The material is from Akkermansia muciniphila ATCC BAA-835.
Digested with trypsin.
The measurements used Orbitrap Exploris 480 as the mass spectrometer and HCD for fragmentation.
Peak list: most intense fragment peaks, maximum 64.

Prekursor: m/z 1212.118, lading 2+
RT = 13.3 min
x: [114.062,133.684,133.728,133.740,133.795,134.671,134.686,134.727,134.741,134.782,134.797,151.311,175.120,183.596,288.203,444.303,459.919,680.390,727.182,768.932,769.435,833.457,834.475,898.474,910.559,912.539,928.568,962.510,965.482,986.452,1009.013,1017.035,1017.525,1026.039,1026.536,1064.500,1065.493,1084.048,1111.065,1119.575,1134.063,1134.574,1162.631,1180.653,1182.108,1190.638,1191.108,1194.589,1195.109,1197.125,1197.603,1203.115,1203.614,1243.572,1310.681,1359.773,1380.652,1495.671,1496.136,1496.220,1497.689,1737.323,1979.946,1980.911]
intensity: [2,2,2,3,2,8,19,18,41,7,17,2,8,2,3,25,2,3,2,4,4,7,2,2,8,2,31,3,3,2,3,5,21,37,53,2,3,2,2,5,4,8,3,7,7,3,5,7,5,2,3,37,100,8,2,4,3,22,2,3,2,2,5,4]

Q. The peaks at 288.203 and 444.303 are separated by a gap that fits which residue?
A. gap=156.100; residue=arginine (R); residue mass=156.101

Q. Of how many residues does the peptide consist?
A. It has 20 residues.

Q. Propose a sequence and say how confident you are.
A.
1) SVADQQEEVKEHDQKIDRLR (secure)

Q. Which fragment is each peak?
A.
- y1, 175.12
- y2, 288.20
- y3, 444.30
- y7, 928.57
- y9, 1180.65
- y12++, 768.93
- y13++, 833.46
- y16++, 1026.04
- b9, 986.45
- b11, 1243.57
- b12, 1380.65
- b13, 1495.67
- b17, 1979.95
- y7-H2O, 910.56
- y9-H2O, 1162.63
- y16-H2O++, 1017.04
- y16-NH3++, 1017.53
- parent-H2O++, 1203.12
- parent-NH3++, 1203.61
- y12++ isotope, 769.44
- y16++ isotope, 1026.54

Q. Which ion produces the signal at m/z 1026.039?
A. The ion observed at m/z 1026.039 is y16++. It represents the last 16 residues (QQEEVKEHDQKIDRLR), charge 2+.

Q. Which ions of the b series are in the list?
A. b9, b11, b12, b13 and b17.

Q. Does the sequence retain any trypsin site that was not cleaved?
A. Count: 3. Location: after K10, K15 and R18.